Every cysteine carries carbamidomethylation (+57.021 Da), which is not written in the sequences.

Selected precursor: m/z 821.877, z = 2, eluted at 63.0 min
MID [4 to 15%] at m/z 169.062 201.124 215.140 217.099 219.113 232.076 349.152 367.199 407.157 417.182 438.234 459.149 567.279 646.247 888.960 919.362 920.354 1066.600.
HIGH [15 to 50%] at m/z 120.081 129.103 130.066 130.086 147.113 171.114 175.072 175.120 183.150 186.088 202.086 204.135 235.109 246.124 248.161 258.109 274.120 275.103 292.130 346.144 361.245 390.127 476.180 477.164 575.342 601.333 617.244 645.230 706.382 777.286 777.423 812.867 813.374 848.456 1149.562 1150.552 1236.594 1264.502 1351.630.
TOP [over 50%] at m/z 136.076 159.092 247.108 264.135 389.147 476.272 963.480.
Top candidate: QYDSWDAAMVDLTK, probability 99%
Monoisotopic mass: 1641.7345 Da; Bonds covered: 12 of 13; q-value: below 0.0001
Peak identities: Imm-W at 159.09, Imm-Y at 136.08, y9 at 963.48, b3-18 at 389.15, a2 at 264.14, y4 at 476.27, y8 at 848.46, y2 at 248.16, y7 at 777.42, b2-17 at 275.10, y6 at 706.38, y3 at 361.25, b2-18 at 274.12, y1 at 147.11, y12 at 1351.63, y5 at 575.34, prec-18(2+) iso1 at 813.37, y10 at 1149.56, b4-17 at 477.16, y1-18 at 129.10, prec-18(2+) at 812.87, b3-17 at 390.13, b11-18 at 1264.50, b6-18 at 777.29, y11 at 1236.59, int MVD at 346.14, int DAA at 258.11, b2 at 292.13, y1-17 at 130.09, b4-18 at 476.18, b3 at 407.16, int LT at 215.14, int AMVD at 417.18, b8-18 at 919.36

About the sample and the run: Enzymatic digestion was performed using trypsin. Note that fragmentation was by HCD.